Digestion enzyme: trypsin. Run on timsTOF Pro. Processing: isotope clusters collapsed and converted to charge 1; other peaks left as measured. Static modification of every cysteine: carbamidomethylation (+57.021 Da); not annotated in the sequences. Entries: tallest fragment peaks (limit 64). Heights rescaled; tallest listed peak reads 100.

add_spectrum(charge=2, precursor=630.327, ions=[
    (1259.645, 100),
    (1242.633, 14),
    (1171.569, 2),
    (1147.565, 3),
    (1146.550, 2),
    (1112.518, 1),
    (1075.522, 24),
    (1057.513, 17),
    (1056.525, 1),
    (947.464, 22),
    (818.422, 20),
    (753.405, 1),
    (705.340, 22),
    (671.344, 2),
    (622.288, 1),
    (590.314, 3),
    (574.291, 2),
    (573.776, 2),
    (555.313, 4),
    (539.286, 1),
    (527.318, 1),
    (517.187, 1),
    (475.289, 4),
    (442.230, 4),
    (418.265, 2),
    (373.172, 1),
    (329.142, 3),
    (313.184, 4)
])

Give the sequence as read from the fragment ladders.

For precursor m/z 630.327 and charge 2+: neutral mass 1258.639 Da.

With water plus a proton (19.018) as the starting point, the y ladder from the C-terminus reads:
y(n) 418.265: +399.247 = an open gap
y(n) 475.289: +57.024 = G
y(n) 590.314: +115.025 = D
y(n) 705.340: +115.026 = D
y(n) 818.422: +113.082 = L/I
y(n) 947.464: +129.042 = E
y(n) 1075.522: +128.058 = Q
y(n) 1146.550: +71.028 = A
Subtract the last y ion from the whole peptide (MH+): 113.10 = L/I

The b series is read from the N-terminus and starts from a proton (1.007):
b(n) 313.184: +312.177 = an open gap
b(n) 442.230: +129.046 = E
b(n) 555.313: +113.083 = L/I
b(n) 1056.525: +501.212 = an open gap
(MH+ - H2O) less the final b ion: 185.11 = tentatively G + K, order unknown

The complement of y 418.265 lies 214.14 from b 1056.525: tentatively L/I + T, order unknown

Together the steps give LAQELDDG<gap 214.14><gap 185.11>, with each open stretch written as its mass. Leu and Ile weigh the same, so both are written L.

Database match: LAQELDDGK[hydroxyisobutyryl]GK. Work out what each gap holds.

The gap of 214.14 is K[hydroxyisobutyryl], calculated 214.132.
The gap of 185.11 is GK, calculated 185.116.
Peptide mass: 1258.640 Da (calculated).

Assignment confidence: fairly confident
Assigned peaks: 418.265 y3, 475.289 y4, 590.314 y5, 705.340 y6, 818.422 y7, 947.464 y8, 1075.522 y9, 1146.550 y10, 313.184 b3, 442.230 b4, 555.313 b5, 1056.525 b9, 1057.513 y9-H2O, 527.318 a5, 1259.645 precursor, 329.142 int. AQE